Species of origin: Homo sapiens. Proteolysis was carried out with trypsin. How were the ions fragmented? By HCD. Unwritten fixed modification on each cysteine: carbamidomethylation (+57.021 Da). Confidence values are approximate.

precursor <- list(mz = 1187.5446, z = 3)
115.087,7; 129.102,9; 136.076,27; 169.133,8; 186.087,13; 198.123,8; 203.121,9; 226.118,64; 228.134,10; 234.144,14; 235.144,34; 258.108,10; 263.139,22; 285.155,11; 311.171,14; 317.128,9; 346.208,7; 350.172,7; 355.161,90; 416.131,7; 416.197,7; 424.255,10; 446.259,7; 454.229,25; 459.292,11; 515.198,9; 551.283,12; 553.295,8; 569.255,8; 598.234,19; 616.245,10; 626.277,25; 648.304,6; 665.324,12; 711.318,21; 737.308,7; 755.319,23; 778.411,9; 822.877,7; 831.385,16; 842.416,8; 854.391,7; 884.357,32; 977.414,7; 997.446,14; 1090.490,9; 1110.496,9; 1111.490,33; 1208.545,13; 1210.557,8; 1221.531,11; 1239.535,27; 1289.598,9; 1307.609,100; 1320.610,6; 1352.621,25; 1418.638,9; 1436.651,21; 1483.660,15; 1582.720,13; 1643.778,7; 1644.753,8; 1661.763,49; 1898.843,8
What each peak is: 234.14 [y2 +SK], 454.23 [y4 +GY], 569.26 [y5 +D], 626.28 [y6 +G], 755.32 [y7 +E], 884.36 [y8 +E], 997.45 [y9 +I], 1111.49 [y10 +N], 1210.56 [y11 +V], 1307.61 [y12 +P], 1436.65 [y13 +E], 1661.76 [y15 +PQ], 831.39 [y15(2+)], 263.14 [b2 +YV], 350.17 [b3 +S], 1110.50 [b10], 1239.54 [b11 +E], 1352.62 [b12 +I], 1483.66 [b13 +M], 1582.72 [b14 +V], 1898.84 [b17 +QGM], 129.10 [y1-H2O], 737.31 [y7-H2O], 1289.60 [y12-H2O], 822.88 [y15-NH3(2+)], 1221.53 [b11-H2O], 235.14 [a2], 186.09 [int. QG], 198.12 [int. PQ-CO], 226.12 [int. PQ], 228.13 [int. VQ], 258.11 [int. QE], 285.16 [int. VQG], 311.17 [int. PVN], 317.13 [int. QGM], 355.16 [int. PQE], 416.20 [int. MVQG], 424.26 [int. PVNI], 551.28 [int. PQEPV], 553.30 [int. PVNIE], 665.32 [int. PQEPVN], 136.08 [immonium Y]
Sequences that fit:
- YVSSEGTEKEEIMVQGMPQEPVNIEEGDGYSK picked at isotope +1, probability 90%
Modified residues: none; Calculated monoisotopic mass: 3558.6018 Da; Intensity explained: 81%; Bond coverage: 19 of 31; Protein: Ankyrin-2 (ANK2, Q01484); Observed mass: 3559.612 Da (M+1 peak)